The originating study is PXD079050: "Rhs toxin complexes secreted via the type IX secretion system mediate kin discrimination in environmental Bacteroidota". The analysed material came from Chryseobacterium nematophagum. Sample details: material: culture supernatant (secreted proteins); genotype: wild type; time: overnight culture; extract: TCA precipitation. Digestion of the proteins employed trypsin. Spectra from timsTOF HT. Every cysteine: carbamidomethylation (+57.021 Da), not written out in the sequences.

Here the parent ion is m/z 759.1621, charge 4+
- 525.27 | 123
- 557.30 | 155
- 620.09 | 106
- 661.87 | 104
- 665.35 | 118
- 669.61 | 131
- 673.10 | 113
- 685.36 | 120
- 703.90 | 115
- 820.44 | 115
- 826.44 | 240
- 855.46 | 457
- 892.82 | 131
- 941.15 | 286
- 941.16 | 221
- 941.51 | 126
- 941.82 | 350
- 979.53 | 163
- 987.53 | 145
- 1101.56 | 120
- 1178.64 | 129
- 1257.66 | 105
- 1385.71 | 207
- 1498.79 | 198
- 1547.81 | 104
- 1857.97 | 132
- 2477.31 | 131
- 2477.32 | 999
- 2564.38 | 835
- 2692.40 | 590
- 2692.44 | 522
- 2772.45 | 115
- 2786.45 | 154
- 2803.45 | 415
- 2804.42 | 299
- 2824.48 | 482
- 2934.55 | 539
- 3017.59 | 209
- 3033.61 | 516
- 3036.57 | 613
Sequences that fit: {"VLEQSPLDRLQQQIQVGNDWTNKPVK": "90%"}
Precursor mass error: +4.9 ppm; Backbone bonds with an ion: 10 of 25; Order taken from the database: P6-Q13, V16-G17, D19-K26
Fragment annotation: 557.30: b5; 826.44: y21 3+; 855.46: y22 3+; 941.15: y24 3+; 987.53: y8; 1101.56: y9; 1257.66: y11; 1385.71: y12; 1498.79: y13; 2477.32: y21; 2564.38: y22; 2692.40: y23; 2803.45: y24-H2O; 2804.42: y24-NH3; 2934.55: y25; 3033.61: precursor